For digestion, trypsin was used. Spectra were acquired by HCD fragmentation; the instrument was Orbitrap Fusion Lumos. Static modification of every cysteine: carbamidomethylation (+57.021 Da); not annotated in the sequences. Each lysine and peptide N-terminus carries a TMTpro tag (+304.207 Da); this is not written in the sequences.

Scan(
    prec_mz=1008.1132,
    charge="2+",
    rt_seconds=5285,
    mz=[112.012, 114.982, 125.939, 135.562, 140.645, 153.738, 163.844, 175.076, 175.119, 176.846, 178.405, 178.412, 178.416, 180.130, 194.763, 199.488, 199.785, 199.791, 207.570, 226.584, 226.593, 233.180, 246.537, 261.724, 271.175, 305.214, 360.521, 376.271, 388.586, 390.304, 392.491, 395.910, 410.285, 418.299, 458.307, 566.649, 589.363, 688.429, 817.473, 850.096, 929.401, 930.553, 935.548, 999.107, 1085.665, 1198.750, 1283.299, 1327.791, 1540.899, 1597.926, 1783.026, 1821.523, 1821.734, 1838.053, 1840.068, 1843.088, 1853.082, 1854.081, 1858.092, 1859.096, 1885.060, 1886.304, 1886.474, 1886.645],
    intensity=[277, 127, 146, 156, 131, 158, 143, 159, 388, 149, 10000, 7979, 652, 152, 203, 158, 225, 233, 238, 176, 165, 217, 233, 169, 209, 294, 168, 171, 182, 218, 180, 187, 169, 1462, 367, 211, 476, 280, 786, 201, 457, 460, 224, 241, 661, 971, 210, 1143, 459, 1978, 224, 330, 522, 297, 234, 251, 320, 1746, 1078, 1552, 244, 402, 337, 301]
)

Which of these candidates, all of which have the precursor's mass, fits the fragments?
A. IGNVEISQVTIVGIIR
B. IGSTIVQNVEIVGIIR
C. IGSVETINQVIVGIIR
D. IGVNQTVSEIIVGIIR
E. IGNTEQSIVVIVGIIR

Option: A; peptide: IGNVEISQVTIVGIIR. Count the b and y ions that match: 12 for A, 5 for B, 5 for C, 7 for D and 6 for E.

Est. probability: 0.99
Annotation:
mz,ion
175.12,y1
458.31,y4
1085.67,y10
1198.75,y11
1327.79,y12
1540.90,y14
1597.93,y15
418.30,b1
589.36,b3
688.43,b4
817.47,b5
930.55,b6
271.18,y2-NH3
390.30,a1
999.11,prec-H2O(2+)
305.21,tag ion